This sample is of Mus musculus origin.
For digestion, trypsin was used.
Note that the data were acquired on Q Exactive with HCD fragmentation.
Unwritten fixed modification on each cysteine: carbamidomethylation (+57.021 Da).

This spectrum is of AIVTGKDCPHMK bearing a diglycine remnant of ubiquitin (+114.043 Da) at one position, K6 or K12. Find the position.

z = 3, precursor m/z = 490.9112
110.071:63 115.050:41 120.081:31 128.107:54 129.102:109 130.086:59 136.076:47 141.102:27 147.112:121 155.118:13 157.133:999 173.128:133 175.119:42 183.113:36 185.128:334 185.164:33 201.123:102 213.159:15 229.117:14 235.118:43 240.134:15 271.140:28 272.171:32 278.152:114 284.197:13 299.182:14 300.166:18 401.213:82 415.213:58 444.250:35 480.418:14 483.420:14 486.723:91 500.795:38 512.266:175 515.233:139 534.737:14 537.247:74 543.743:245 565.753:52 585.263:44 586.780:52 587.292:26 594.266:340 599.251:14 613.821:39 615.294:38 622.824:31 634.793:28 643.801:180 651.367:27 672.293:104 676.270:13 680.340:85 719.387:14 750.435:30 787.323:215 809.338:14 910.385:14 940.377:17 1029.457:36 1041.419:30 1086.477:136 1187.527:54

K6 is the modified position, so the peptide reads AIVTGK[+114.0429]DCPHMK. K6, not K12, is consistent with y1 at 147.112, y4 at 512.266 and y6 at 787.323.

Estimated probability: 99%
Peak identities: a2 157.13, y9²⁺ 594.27, b2 185.13, y8²⁺ 543.74, y6 787.32, y10²⁺ 643.80, y4 512.27, y7²⁺ 515.23, y8 1086.48, internal VT-CO 173.13, y1 147.11, y2 278.15, y1-H2O 129.10, y5 672.29, internal VT 201.12, internal TGK[+114.0429] 401.21, immonium H 110.07, y1-NH3 130.09, y3 415.21, y9 1187.53, y9-H2O²⁺ 585.26, internal PH 235.12, internal VT-H2O 183.11, y7 1029.46, internal IV-CO 185.16, internal GK[+114.0429]-CO 272.17, y10-H2O²⁺ 634.79, internal GK[+114.0429] 300.17, internal IV 213.16, y8-H2O²⁺ 534.74, b3 284.20